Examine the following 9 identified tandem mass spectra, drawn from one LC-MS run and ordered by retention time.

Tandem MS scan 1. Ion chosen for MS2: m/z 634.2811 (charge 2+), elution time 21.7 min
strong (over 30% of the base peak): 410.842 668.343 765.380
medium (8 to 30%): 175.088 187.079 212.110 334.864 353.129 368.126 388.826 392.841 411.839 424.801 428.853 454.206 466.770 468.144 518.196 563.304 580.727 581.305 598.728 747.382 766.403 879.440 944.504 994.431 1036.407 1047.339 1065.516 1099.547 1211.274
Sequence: ADSDNPSSFTAR 90%
Order not shown by the fragments: A1-D4, S8-R12
Annotation:
- y5, 581.305
- y6, 668.343
- y7, 765.380
- y8, 879.440
- y5-H2O, 563.304
- y7-H2O, 747.382

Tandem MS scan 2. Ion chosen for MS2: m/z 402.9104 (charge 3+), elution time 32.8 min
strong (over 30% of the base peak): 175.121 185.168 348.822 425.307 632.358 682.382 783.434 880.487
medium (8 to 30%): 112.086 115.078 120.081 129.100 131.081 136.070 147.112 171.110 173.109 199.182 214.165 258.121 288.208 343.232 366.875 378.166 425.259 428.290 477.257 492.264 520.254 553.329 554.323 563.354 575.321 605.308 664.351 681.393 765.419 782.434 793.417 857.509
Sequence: VKVTIMFRGR 90%
Order not shown by the fragments: K2-V3, I5-G9
Annotation:
- y1, 175.121
- y7, 880.487
- y9++, 554.323
- b4, 428.290
- imm(R-NH3), 112.086
- imm(F), 120.081

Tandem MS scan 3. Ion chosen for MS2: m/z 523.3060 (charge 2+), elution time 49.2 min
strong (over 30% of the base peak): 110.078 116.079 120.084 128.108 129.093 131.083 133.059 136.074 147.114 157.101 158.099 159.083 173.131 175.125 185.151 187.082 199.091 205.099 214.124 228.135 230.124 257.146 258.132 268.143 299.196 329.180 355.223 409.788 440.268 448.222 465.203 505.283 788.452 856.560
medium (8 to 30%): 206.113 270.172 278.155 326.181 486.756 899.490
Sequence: VTGAIVGAVMK 90%
Order not shown by the fragments: V1-A4, I5-V6, G7-V9
Annotation:
- y1, 147.114
- y2, 278.155
- y5, 505.283
- b4, 329.180
- b10, 899.490
- a2, 173.131

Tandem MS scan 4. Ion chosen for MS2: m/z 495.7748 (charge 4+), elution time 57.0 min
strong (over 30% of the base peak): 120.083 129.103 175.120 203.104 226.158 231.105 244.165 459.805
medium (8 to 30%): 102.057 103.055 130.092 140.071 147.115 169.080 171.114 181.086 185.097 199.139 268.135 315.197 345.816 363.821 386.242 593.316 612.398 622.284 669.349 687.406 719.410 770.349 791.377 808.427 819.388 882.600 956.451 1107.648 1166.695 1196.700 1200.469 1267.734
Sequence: TENPTSPDRLKEILAAPK 90%
Order not shown by the fragments: T1-E12
Annotation:
- y1, 147.115
- y2, 244.165
- y3, 315.197
- y4, 386.242
- y6, 612.398
- y1-H2O, 129.103
- a2, 203.104

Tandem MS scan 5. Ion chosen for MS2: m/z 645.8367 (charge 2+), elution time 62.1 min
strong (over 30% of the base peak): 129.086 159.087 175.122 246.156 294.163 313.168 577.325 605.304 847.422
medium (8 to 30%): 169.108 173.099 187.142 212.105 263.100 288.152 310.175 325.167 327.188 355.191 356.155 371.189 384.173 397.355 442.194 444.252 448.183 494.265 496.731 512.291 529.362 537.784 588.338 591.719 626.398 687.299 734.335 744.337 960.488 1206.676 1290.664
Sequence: TGATLIEPFDAR 90%
Order not shown by the fragments: T1-L5, P8-D10
Annotation:
- y1, 175.122
- y2, 246.156
- y5, 605.304
- y6, 734.335
- y7, 847.422
- b5, 444.252
- b3-H2O, 212.105
- parent, 1290.664

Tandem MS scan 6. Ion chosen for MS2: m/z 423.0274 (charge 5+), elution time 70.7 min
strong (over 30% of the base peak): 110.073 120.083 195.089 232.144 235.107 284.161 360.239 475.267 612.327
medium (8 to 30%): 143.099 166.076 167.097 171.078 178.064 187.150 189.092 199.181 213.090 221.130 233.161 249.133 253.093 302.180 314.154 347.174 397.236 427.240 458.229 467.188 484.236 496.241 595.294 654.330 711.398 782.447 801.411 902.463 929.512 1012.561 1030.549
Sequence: STILPDFIGHTFAVHDGRK 90%
Order not shown by the fragments: S1-T2, I3-H10, F12-A13, G17-K19
Annotation:
- y3, 360.239
- y4, 475.267
- y5, 612.327
- y6, 711.398
- y8, 929.512
- y9, 1030.549
- b2, 189.092
- b2-H2O, 171.078
- b3-H2O, 284.161
- int GH, 195.089
- int PD, 213.090
- imm(H), 110.073
- imm(F), 120.083

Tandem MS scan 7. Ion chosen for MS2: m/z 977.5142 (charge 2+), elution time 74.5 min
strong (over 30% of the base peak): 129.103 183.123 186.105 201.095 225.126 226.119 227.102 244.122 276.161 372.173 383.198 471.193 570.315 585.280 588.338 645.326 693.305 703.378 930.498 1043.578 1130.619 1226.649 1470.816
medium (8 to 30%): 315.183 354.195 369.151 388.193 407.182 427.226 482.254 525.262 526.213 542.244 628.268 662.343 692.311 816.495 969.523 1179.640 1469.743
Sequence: LQENPELSLNLDQALTR 90%
Order not shown by the fragments: L1-L7, N10-L11, Q13-R17
Annotation:
- y5, 588.338
- y6, 703.378
- y8, 930.498
- y9, 1043.578
- y10, 1130.619
- y11-NH3, 1226.649
- b2-NH3, 225.126

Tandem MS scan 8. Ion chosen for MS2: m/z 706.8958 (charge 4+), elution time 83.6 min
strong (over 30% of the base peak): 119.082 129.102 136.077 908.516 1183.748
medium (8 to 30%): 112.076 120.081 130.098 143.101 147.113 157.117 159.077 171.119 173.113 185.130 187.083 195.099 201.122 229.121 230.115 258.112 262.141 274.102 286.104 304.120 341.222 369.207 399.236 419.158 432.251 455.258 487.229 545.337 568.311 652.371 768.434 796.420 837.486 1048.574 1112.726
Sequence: TQAIRPELIDASLLDSTDLKVLGLDK 90%
Order not shown by the fragments: A3-E7, I9-L14, D15-V21, G23-L24
Annotation:
- y1, 147.113
- y2, 262.141
- y4, 432.251
- y5, 545.337
- y12++, 652.371
- y25+++, 908.516
- b2, 230.115
- b7, 796.420
- b8++, 455.258
- y1-H2O, 129.102

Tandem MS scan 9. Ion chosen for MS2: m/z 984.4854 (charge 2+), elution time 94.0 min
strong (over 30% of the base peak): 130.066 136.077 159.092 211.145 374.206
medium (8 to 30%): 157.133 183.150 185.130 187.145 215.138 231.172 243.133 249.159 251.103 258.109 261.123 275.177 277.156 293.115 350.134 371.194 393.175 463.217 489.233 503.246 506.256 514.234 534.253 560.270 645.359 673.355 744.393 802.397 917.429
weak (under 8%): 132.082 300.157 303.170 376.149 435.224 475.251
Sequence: LAADYPLYEGLEDWTIV 90%
Order not shown by the fragments: L1-A2, A3-D4, P6-L7, Y8-T15, I16-V17
Annotation:
- y2, 231.172
- b2, 185.130
- b4, 371.194
- b5, 534.253
- b7, 744.393
- a2, 157.133
- int AAD, 258.109
- int EGL, 300.157
- int ADY, 350.134
- int YPL, 374.206
- int DYP, 376.149
- int LYEG, 463.217
- int DYPL, 489.233
- int PLYEG, 560.270
- int PLYEGL, 673.355
- imm(Y), 136.077
- imm(W), 159.092

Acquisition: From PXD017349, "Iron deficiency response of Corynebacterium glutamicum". Organism: Corynebacterium glutamicum ATCC 13032. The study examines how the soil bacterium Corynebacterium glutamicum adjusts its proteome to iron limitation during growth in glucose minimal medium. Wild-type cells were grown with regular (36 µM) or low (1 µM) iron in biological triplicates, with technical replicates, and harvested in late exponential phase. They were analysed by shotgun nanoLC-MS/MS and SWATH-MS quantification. Sample details: strain: ATCC 13032; genotype: wild type; material: cells; medium: glucose minimal medium; time: late exponential phase; treatment: regular iron; dose: 36 µM iron. Protease for the digest: trypsin. Instrument | TripleTOF 6600.